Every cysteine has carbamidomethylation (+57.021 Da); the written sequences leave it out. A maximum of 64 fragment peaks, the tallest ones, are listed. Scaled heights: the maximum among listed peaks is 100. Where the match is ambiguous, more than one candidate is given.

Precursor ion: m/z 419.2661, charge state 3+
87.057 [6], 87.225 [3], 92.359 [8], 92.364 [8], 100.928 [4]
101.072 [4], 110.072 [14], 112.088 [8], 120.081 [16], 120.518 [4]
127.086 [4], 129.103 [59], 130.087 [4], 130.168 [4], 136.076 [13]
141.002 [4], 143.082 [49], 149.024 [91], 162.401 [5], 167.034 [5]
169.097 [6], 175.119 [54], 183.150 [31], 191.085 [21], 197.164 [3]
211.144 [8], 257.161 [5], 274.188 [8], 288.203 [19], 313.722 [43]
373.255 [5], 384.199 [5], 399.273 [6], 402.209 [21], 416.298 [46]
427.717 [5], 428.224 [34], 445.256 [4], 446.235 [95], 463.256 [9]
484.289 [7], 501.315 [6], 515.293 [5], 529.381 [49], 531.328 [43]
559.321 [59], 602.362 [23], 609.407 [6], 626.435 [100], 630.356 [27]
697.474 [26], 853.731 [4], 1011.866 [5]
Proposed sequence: RSTTIAPLKLR (confident)
Modifications: none
Formula: C55H102N18O15
Monoisotopic mass: 1254.7772 Da
Backbone bonds with an ion: 7 of 10
Labelled peaks: imm R-NH3 = 112.09 | AP internal = 169.10 | y(1) = 175.12 | PL-CO internal = 183.15 | PL internal = 211.14 | y(2) = 288.20 | y(5)^2 = 313.72 | y(3)-NH3 = 399.27 | y(3) = 416.30 | b(4)-H2O = 428.22 | b(4) = 446.24 | y(4) = 529.38 | a(5) = 531.33 | b(5) = 559.32 | a(6) = 602.36 | y(5)-NH3 = 609.41 | y(5) = 626.44 | b(6) = 630.36 | y(6) = 697.47

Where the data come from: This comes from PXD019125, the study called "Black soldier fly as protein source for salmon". This sample is of Salmo salar origin. Skin mucus soluble protein (20 µg in PBS, pH 8 with ammonium bicarbonate) digested with trypsin overnight; nanoLC (Ultimate 3000) coupled to Q Exactive LC-MS/MS; MaxQuant label-free (MaxLFQ) quantification against salmon proteome. Conditions of this sample: material: skin mucus; time: 7 weeks of feeding. The protease used was trypsin. Acquired on Q Exactive with HCD.